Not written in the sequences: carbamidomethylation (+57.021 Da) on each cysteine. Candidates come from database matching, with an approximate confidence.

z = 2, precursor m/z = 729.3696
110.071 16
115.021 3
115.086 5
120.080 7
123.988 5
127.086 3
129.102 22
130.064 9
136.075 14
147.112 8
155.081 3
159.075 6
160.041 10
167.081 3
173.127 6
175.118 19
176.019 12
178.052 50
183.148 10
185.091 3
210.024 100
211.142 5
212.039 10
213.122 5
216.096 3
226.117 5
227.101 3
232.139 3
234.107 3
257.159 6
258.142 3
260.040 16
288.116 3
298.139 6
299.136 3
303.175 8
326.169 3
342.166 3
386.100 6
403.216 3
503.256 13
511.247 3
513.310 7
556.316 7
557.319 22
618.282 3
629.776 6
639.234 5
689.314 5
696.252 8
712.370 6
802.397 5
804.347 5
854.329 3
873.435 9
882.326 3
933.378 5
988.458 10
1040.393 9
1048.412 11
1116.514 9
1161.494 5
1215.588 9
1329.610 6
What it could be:
* KNVQDAIADAEQR, probability 99%
Mods: none
Elemental formula: C59H100N20O23
Matched intensity: 17%
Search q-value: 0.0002
From protein: Keratin, type II cytoskeletal 2 epidermal (KRT2, P35908)
Protein positions: 418-430
Observed mass: 1456.725 Da
Residues whose order the peaks leave open: A10-E11
Explained peaks:
175.118	y1 +R
303.175	y2 +Q
503.256	y4 +AE
618.282	y5 +D
689.314	y6 +A
802.397	y7 +I
873.435	y8 +A
988.458	y9 +D
1116.514	y10 +Q
1215.588	y11 +V
1329.610	y12 +N
226.117	b2-NH3

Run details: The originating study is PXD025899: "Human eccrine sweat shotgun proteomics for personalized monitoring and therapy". The specimen is from Homo sapiens. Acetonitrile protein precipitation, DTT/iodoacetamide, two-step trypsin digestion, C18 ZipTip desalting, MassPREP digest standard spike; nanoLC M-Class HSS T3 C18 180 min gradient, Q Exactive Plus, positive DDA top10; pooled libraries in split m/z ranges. Conditions of this sample: run type: pooled QC. Peptides were generated by digestion with trypsin. Instrument = Q Exactive Plus; fragmentation = HCD.